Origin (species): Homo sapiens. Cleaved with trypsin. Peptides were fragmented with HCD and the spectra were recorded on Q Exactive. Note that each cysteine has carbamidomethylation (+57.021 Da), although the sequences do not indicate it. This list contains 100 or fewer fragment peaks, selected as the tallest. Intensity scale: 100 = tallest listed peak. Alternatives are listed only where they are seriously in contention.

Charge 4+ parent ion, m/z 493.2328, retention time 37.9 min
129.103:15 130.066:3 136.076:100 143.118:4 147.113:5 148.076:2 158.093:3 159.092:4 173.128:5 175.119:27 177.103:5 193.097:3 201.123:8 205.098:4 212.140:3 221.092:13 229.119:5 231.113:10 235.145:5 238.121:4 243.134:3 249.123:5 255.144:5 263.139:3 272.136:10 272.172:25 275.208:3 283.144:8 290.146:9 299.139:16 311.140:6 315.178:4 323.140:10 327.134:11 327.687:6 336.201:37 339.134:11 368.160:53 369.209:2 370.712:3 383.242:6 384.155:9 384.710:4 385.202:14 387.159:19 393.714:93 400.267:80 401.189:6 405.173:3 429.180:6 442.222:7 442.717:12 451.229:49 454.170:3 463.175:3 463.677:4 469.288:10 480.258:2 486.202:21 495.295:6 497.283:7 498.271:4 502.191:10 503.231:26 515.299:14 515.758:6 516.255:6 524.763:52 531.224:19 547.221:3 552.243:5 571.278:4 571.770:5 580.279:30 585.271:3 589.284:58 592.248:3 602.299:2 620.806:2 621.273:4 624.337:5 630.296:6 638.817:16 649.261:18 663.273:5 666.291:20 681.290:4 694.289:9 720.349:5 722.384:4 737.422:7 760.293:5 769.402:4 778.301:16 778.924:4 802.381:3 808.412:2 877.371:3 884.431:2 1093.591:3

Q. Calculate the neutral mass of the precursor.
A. Using (m/z − 1.00728) × 4, the mass is 1968.902 Da.

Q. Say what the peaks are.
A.
175.119 y1 +R
272.172 y2 +P
400.267 y3 +K
515.299 y4 +N(deam)
336.201 y5++ +R
393.714 y6++ +D
451.229 y7++ +N(deam)
524.763 y8++ +F
589.284 y9++ +E
638.817 y10++ +V
720.349 y11++ +Y
221.092 b2 +YG
368.160 b3 +F
531.224 b4 +Y
694.289 b5 +Y
158.093 y1-NH3
255.144 y2-NH3
383.242 y3-NH3
497.283 y4-H2O
498.271 y4-NH3
327.687 y5-NH3++
769.402 y6-NH3
384.710 y6-H2O++
385.202 y6-NH3++
884.431 y7-NH3
442.222 y7-H2O++
442.717 y7-NH3++
515.758 y8-H2O++
516.255 y8-NH3++
580.279 y9-H2O++
193.097 a2
503.231 a4
666.291 a5
177.103 int(GF-CO)
201.123 int(VE-CO)
205.098 int(GF)
229.119 int(VE)
235.145 int(YV-CO)
263.139 int(YV)
272.136 int(DR)
283.144 int(FY-CO)
299.139 int(YY-CO)
311.140 int(FY)
327.134 int(YY)
502.191 int(N(deam)DRN(deam))
136.076 imm. Y

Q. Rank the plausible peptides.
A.
- YGFYYVEFN(deam)DRN(deam)KPR (confidence 0.99)

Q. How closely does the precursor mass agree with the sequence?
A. +0.7 ppm, based on a calculated m/z of 493.2324.